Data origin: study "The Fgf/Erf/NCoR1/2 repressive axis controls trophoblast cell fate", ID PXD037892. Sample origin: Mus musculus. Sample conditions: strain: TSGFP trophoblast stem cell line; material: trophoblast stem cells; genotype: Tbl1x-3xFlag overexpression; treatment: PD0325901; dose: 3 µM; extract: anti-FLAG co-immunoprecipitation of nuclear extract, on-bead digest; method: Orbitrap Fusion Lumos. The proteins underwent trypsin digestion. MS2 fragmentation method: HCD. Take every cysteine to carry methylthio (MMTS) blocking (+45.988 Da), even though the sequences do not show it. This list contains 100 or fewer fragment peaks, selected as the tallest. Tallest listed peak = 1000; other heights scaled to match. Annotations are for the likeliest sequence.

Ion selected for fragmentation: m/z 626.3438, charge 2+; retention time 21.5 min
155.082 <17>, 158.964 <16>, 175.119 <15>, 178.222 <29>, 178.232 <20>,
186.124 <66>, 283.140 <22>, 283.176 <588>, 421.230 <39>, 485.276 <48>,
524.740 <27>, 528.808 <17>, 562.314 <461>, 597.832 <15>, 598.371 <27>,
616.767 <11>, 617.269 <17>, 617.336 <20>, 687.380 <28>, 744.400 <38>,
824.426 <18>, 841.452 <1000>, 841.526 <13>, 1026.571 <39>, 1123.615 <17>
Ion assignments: 175.119: y1 +R; 687.380: y7; 744.400: y8 +G; 841.452: y9 +P; 421.230: y9++; 485.276: y10++ +K; 1026.571: y11 +G; 1123.615: y12 +P; 562.314: y12++; 597.832: y13++ +A; 283.140: b4; 824.426: y9-NH3; 617.336: parent-H2O++; 155.082: int. PG; 186.124: int. GK; 283.176: int. PGK
Potential peptides:
- GAPGKPGPATATAR (0.99)
Cleavages seen: 8 of 13 | Source protein: Nucleolar MIF4G domain-containing protein 1 (Nom1, Q3UFM5) | Position in protein: 162-175 | Taxon: Mus musculus